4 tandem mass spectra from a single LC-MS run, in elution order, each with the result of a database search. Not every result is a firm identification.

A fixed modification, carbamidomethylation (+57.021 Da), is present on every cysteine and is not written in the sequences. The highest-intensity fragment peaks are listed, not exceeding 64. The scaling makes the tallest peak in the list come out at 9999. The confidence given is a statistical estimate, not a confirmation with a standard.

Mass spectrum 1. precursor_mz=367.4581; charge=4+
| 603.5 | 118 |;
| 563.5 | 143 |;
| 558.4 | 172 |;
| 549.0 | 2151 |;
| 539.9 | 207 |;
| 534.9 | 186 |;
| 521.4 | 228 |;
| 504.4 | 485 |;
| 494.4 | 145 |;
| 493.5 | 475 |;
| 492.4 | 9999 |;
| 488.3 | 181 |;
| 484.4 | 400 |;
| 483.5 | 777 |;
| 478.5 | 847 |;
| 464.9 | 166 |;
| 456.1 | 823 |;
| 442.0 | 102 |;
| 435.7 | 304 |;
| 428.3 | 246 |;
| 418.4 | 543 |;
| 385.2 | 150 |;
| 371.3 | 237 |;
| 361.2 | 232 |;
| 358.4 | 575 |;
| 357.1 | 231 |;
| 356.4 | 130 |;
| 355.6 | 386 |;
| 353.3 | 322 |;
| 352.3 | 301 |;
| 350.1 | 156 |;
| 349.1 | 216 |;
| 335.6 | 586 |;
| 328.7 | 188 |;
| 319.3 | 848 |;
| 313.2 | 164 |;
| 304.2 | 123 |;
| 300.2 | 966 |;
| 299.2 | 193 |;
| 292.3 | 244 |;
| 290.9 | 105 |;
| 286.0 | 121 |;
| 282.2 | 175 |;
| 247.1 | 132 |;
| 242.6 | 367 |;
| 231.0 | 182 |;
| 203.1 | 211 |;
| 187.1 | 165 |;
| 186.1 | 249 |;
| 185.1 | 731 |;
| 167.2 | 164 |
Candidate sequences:
- TLHPAVHGGILADR[+10.0083] [firm]
PTMs: a heavy SILAC label on R14
Chemical formula: C58[13C]6H105N17[15N]4O18
Backbone bonds with an ion: 5 of 13
Protein: Bifunctional purine biosynthesis protein PurH (purH, A6QFT1)
Measured neutral mass: 1465.803 Da
Peak assignments:
| 603.5 | 118 | = ?;
| 563.5 | 143 | = ?;
| 558.4 | 172 | = ?;
| 549.0 | 2151 | = b(11)^2;
| 539.9 | 207 | = ?;
| 534.9 | 186 | = ?;
| 521.4 | 228 | = ?;
| 504.4 | 485 | = ?;
| 494.4 | 145 | = ?;
| 493.5 | 475 | = ?;
| 492.4 | 9999 | = b(10)^2;
| 488.3 | 181 | = ?;
| 484.4 | 400 | = ?;
| 483.5 | 777 | = ?;
| 478.5 | 847 | = ?;
| 464.9 | 166 | = ?;
| 456.1 | 823 | = y(13)^3;
| 442.0 | 102 | = ?;
| 435.7 | 304 | = ?;
| 428.3 | 246 | = ?;
| 418.4 | 543 | = ?;
| 385.2 | 150 | = ?;
| 371.3 | 237 | = y(3);
| 361.2 | 232 | = ?;
| 358.4 | 575 | = ?;
| 357.1 | 231 | = ?;
| 356.4 | 130 | = ?;
| 355.6 | 386 | = ?;
| 353.3 | 322 | = y(3)-H2O;
| 352.3 | 301 | = b(3);
| 350.1 | 156 | = ?;
| 349.1 | 216 | = ?;
| 335.6 | 586 | = ?;
| 328.7 | 188 | = ?;
| 319.3 | 848 | = ?;
| 313.2 | 164 | = ?;
| 304.2 | 123 | = ?;
| 300.2 | 966 | = y(2);
| 299.2 | 193 | = ?;
| 292.3 | 244 | = ?;
| 290.9 | 105 | = ?;
| 286.0 | 121 | = ?;
| 282.2 | 175 | = ?;
| 247.1 | 132 | = ?;
| 242.6 | 367 | = ?;
| 231.0 | 182 | = ?;
| 203.1 | 211 | = ?;
| 187.1 | 165 | = ?;
| 186.1 | 249 | = ?;
| 185.1 | 731 | = ?;
| 167.2 | 164 | = ?

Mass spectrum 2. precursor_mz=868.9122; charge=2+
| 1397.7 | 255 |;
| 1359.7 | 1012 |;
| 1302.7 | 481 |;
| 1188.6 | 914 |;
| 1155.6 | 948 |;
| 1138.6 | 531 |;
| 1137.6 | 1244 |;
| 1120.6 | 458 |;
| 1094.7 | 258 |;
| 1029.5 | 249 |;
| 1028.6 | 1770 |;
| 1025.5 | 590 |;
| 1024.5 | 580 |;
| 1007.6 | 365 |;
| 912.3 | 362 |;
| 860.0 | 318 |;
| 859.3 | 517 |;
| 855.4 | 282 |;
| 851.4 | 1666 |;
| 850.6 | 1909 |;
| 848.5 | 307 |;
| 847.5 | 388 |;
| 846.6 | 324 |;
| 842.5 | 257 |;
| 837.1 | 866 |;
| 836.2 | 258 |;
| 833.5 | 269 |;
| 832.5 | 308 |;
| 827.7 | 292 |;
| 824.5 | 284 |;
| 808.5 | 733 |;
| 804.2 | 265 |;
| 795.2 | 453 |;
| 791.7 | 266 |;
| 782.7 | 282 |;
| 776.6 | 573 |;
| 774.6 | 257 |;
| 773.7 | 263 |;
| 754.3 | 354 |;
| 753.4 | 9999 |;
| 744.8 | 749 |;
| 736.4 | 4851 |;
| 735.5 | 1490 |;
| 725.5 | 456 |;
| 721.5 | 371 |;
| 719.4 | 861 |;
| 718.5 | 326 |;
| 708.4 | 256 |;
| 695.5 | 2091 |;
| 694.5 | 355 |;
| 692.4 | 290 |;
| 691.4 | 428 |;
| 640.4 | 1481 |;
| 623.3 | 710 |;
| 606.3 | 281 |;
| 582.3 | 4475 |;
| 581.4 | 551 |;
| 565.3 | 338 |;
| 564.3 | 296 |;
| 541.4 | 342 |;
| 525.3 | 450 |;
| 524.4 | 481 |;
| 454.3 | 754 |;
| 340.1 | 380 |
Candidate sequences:
- FTEGNCYGLIGANGAGK[+8.0142] [firm]
PTMs: a heavy SILAC label on K17
Chemical formula: C68[13C]6H113N19[15N]2O25S
Backbone bonds with an ion: 9 of 16
Protein: ABC transporter ATP-binding protein (NWMN_1303, A0A0H3KCP0)
Measured neutral mass: 1735.810 Da
Peak assignments:
| 1397.7 | 255 | = b(13);
| 1359.7 | 1012 | = y(14);
| 1302.7 | 481 | = y(13);
| 1188.6 | 914 | = y(12);
| 1155.6 | 948 | = b(10);
| 1138.6 | 531 | = ?;
| 1137.6 | 1244 | = b(10)-H2O;
| 1120.6 | 458 | = ?;
| 1094.7 | 258 | = ?;
| 1029.5 | 249 | = y(11) iso1;
| 1028.6 | 1770 | = y(11);
| 1025.5 | 590 | = b(9)-NH3;
| 1024.5 | 580 | = b(9)-H2O;
| 1007.6 | 365 | = ?;
| 912.3 | 362 | = b(8)-NH3;
| 860.0 | 318 | = parent-H2O^2;
| 859.3 | 517 | = ?;
| 855.4 | 282 | = b(7)-NH3;
| 851.4 | 1666 | = ?;
| 850.6 | 1909 | = ?;
| 848.5 | 307 | = ?;
| 847.5 | 388 | = y(10)-H2O;
| 846.6 | 324 | = ?;
| 842.5 | 257 | = ?;
| 837.1 | 866 | = ?;
| 836.2 | 258 | = ?;
| 833.5 | 269 | = ?;
| 832.5 | 308 | = ?;
| 827.7 | 292 | = ?;
| 824.5 | 284 | = ?;
| 808.5 | 733 | = y(9);
| 804.2 | 265 | = ?;
| 795.2 | 453 | = ?;
| 791.7 | 266 | = ?;
| 782.7 | 282 | = ?;
| 776.6 | 573 | = ?;
| 774.6 | 257 | = ?;
| 773.7 | 263 | = ?;
| 754.3 | 354 | = ?;
| 753.4 | 9999 | = ?;
| 744.8 | 749 | = ?;
| 736.4 | 4851 | = ?;
| 735.5 | 1490 | = ?;
| 725.5 | 456 | = ?;
| 721.5 | 371 | = ?;
| 719.4 | 861 | = ?;
| 718.5 | 326 | = ?;
| 708.4 | 256 | = ?;
| 695.5 | 2091 | = y(8);
| 694.5 | 355 | = ?;
| 692.4 | 290 | = ?;
| 691.4 | 428 | = b(6)-H2O;
| 640.4 | 1481 | = ?;
| 623.3 | 710 | = ?;
| 606.3 | 281 | = ?;
| 582.3 | 4475 | = y(7);
| 581.4 | 551 | = ?;
| 565.3 | 338 | = y(7)-NH3;
| 564.3 | 296 | = y(7)-H2O;
| 541.4 | 342 | = ?;
| 525.3 | 450 | = ?;
| 524.4 | 481 | = ?;
| 454.3 | 754 | = y(5);
| 340.1 | 380 | = y(4)

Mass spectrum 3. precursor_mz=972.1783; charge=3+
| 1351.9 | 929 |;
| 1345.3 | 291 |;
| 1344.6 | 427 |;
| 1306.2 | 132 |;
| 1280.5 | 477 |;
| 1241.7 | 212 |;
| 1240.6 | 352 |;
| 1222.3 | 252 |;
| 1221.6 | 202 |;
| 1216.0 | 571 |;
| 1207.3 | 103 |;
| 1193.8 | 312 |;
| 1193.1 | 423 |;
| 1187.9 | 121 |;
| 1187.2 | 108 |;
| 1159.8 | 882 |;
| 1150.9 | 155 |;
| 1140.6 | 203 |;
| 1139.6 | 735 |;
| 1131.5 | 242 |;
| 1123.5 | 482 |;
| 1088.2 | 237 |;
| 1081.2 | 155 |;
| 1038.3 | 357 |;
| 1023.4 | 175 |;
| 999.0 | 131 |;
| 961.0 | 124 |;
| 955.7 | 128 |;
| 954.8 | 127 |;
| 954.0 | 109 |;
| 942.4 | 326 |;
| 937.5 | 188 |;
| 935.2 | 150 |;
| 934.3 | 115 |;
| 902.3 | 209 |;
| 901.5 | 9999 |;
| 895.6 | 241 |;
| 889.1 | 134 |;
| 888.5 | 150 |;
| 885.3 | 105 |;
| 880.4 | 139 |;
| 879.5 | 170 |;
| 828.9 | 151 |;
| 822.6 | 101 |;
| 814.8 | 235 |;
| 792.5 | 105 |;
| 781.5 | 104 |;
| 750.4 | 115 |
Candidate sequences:
- LLEEGQAVEFEVVEGDR[+10.0083]GPQAANVVK[+8.0142]L [tentative]
Measured neutral mass: 2913.513 Da
Peak assignments:
| 1351.9 | 929 | = ?;
| 1345.3 | 291 | = ?;
| 1344.6 | 427 | = ?;
| 1306.2 | 132 | = ?;
| 1280.5 | 477 | = y(24)^2;
| 1241.7 | 212 | = ?;
| 1240.6 | 352 | = ?;
| 1222.3 | 252 | = ?;
| 1221.6 | 202 | = ?;
| 1216.0 | 571 | = ?;
| 1207.3 | 103 | = ?;
| 1193.8 | 312 | = ?;
| 1193.1 | 423 | = ?;
| 1187.9 | 121 | = ?;
| 1187.2 | 108 | = ?;
| 1159.8 | 882 | = ?;
| 1150.9 | 155 | = ?;
| 1140.6 | 203 | = ?;
| 1139.6 | 735 | = ?;
| 1131.5 | 242 | = ?;
| 1123.5 | 482 | = ?;
| 1088.2 | 237 | = ?;
| 1081.2 | 155 | = ?;
| 1038.3 | 357 | = y(19)^2;
| 1023.4 | 175 | = ?;
| 999.0 | 131 | = ?;
| 961.0 | 124 | = ?;
| 955.7 | 128 | = ?;
| 954.8 | 127 | = ?;
| 954.0 | 109 | = ?;
| 942.4 | 326 | = ?;
| 937.5 | 188 | = ?;
| 935.2 | 150 | = ?;
| 934.3 | 115 | = ?;
| 902.3 | 209 | = ?;
| 901.5 | 9999 | = ?;
| 895.6 | 241 | = ?;
| 889.1 | 134 | = ?;
| 888.5 | 150 | = ?;
| 885.3 | 105 | = ?;
| 880.4 | 139 | = ?;
| 879.5 | 170 | = ?;
| 828.9 | 151 | = ?;
| 822.6 | 101 | = ?;
| 814.8 | 235 | = ?;
| 792.5 | 105 | = ?;
| 781.5 | 104 | = ?;
| 750.4 | 115 | = ?

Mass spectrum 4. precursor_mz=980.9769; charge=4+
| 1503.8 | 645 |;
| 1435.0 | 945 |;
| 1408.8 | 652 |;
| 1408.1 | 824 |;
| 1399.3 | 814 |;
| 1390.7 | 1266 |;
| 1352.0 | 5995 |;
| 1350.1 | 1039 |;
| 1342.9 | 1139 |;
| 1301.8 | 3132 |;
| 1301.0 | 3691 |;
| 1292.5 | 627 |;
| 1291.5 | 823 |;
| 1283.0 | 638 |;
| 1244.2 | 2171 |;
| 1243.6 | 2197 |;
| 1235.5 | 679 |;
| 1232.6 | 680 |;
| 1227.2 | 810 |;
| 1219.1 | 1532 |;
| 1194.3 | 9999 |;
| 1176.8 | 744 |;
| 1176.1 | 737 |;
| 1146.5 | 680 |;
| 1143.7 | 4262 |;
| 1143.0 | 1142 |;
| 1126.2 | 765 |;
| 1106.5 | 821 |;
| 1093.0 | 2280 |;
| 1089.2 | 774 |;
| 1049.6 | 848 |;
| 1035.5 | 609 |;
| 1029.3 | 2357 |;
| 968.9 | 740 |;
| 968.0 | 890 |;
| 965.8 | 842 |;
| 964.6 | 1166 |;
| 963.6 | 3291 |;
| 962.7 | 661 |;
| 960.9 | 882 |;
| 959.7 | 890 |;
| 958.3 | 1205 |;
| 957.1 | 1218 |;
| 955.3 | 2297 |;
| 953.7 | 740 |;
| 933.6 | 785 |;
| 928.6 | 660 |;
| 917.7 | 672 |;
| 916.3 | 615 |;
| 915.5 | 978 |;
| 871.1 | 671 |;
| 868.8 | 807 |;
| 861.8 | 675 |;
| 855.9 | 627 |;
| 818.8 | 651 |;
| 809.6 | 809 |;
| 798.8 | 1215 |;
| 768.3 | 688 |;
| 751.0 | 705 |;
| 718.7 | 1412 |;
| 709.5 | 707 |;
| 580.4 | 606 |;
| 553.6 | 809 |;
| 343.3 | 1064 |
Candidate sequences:
- IK[+8.0142]NENANAATALTDVTTQFVTIFESMDNEYMK[+8.0142]ER[+10.0083] [good]
PTMs: a heavy SILAC label on K2, a heavy SILAC label on K32 and a heavy SILAC label on R34
Chemical formula: C149[13C]18H264N36[15N]8O59S2
Backbone bonds with an ion: 8 of 33
Measured neutral mass: 3919.878 Da
Peak assignments:
| 1503.8 | 645 | = ?;
| 1435.0 | 945 | = ?;
| 1408.8 | 652 | = ?;
| 1408.1 | 824 | = y(23)^2;
| 1399.3 | 814 | = y(23)-H2O^2;
| 1390.7 | 1266 | = ?;
| 1352.0 | 5995 | = y(22)^2;
| 1350.1 | 1039 | = ?;
| 1342.9 | 1139 | = ?;
| 1301.8 | 3132 | = ?;
| 1301.0 | 3691 | = y(21)^2 or b(24)^2;
| 1292.5 | 627 | = ?;
| 1291.5 | 823 | = ?;
| 1283.0 | 638 | = ?;
| 1244.2 | 2171 | = ?;
| 1243.6 | 2197 | = y(20)^2;
| 1235.5 | 679 | = ?;
| 1232.6 | 680 | = ?;
| 1227.2 | 810 | = ?;
| 1219.1 | 1532 | = ?;
| 1194.3 | 9999 | = y(19)^2;
| 1176.8 | 744 | = ?;
| 1176.1 | 737 | = ?;
| 1146.5 | 680 | = ?;
| 1143.7 | 4262 | = y(18)^2 or y(30)^3;
| 1143.0 | 1142 | = ?;
| 1126.2 | 765 | = ?;
| 1106.5 | 821 | = b(11) or b(21)^2;
| 1093.0 | 2280 | = y(17)^2;
| 1089.2 | 774 | = ?;
| 1049.6 | 848 | = ?;
| 1035.5 | 609 | = b(10);
| 1029.3 | 2357 | = y(16)^2;
| 968.9 | 740 | = ?;
| 968.0 | 890 | = ?;
| 965.8 | 842 | = ?;
| 964.6 | 1166 | = ?;
| 963.6 | 3291 | = ?;
| 962.7 | 661 | = ?;
| 960.9 | 882 | = ?;
| 959.7 | 890 | = ?;
| 958.3 | 1205 | = ?;
| 957.1 | 1218 | = ?;
| 955.3 | 2297 | = ?;
| 953.7 | 740 | = ?;
| 933.6 | 785 | = ?;
| 928.6 | 660 | = ?;
| 917.7 | 672 | = ?;
| 916.3 | 615 | = ?;
| 915.5 | 978 | = ?;
| 871.1 | 671 | = ?;
| 868.8 | 807 | = b(17)^2;
| 861.8 | 675 | = ?;
| 855.9 | 627 | = ?;
| 818.8 | 651 | = ?;
| 809.6 | 809 | = ?;
| 798.8 | 1215 | = y(12)^2;
| 768.3 | 688 | = ?;
| 751.0 | 705 | = ?;
| 718.7 | 1412 | = b(14)^2;
| 709.5 | 707 | = ?;
| 580.4 | 606 | = ?;
| 553.6 | 809 | = ?;
| 343.3 | 1064 | = ?

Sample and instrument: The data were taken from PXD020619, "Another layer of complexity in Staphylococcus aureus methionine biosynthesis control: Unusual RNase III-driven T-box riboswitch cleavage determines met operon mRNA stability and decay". The specimen is from Staphylococcus aureus subsp. aureus str. Newman. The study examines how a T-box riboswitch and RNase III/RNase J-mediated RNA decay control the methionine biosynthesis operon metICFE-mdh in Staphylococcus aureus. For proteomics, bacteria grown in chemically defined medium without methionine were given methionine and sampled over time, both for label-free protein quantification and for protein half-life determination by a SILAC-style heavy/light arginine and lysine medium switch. The proteins had been digested by trypsin. The fragments were produced by CID. MS2 resolution: low (0.5 m/z tolerance).